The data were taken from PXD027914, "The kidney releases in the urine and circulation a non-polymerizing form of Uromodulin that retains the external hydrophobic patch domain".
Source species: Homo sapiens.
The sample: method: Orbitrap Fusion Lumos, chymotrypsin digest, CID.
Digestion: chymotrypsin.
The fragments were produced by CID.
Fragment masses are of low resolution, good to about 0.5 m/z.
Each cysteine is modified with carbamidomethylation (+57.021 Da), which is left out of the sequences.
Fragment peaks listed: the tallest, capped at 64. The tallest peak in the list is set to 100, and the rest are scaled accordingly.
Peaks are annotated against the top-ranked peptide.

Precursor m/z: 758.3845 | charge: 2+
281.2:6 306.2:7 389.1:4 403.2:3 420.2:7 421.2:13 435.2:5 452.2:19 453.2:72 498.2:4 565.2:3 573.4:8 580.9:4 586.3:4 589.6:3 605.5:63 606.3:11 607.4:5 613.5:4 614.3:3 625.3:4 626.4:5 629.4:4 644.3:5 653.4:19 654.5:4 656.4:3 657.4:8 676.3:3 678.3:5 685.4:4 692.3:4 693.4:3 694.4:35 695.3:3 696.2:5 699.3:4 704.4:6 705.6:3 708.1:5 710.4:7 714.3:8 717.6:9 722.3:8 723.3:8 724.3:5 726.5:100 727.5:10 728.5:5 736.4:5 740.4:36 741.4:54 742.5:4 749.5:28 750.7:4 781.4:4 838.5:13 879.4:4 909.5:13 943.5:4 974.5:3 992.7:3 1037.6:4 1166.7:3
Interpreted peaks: 749.5 = p-18(2+); 909.5 = y10; 838.5 = y9; 657.4 = y13(2+); 573.4 = y6; 710.4 = y7; 678.3 = b6; 1037.6 = y11; 781.4 = y8; 943.5 = b9
Call: TTM[+15.9949]EKAGAHLQGGAK, probable
Elemental formula: C62H106N20O22S | Calculated mass: 1514.7511 Da | Mass error: +2.2 ppm | Bond coverage: 7 of 14 | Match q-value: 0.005 | Protein: Glyceraldehyde-3-phosphate dehydrogenase (GAPDH, P04406) | Peptide ends: one end was not made by the enzyme